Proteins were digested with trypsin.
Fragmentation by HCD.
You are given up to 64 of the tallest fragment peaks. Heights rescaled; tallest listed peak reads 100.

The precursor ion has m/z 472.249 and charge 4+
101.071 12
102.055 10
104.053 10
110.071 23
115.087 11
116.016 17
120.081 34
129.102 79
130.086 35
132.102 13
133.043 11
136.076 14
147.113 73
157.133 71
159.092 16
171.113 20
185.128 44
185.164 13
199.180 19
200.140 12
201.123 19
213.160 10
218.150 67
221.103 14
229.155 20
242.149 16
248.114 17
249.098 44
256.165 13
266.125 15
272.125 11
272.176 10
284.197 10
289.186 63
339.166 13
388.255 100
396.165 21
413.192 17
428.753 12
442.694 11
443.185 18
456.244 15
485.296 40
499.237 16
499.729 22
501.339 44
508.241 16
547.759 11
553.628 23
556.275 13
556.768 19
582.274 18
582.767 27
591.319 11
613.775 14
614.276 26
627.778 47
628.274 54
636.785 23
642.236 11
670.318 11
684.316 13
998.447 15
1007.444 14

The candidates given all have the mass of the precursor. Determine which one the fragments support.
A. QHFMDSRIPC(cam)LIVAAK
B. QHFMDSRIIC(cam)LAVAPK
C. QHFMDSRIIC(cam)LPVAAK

A
Matches among the b and y ions: 11 for A, 5 for B and 8 for C.

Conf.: 99%
Matched peaks:
y1 147.113
y2 218.150
y3 289.186
y4 388.255
y5 501.339
b2 266.125
b3 413.192
b8^2+ 508.241
b8^3+ 339.166
b9^2+ 556.768
b10^2+ 636.785
y1-H2O 129.102
y1-NH3 130.086
y2-H2O 200.140
y2-NH3 201.123
b2-H2O 248.114
b2-NH3 249.098
b3-NH3 396.165
b5-NH3 642.236
b7-H2O^2+ 442.694
b7-NH3^2+ 443.185
b8-NH3 998.447
b8-H2O^2+ 499.237
b8-NH3^2+ 499.729
b9-H2O^2+ 547.759
b10-H2O^2+ 627.778
b10-NH3^2+ 628.274
b11-H2O^2+ 684.316
a1 101.071
internal VA 171.113
internal IV-CO 185.164
internal IV 213.160
internal VAA 242.149
internal IVA 284.197
imm M 104.053
imm H 110.071
imm F 120.081
imm C(cam) 133.043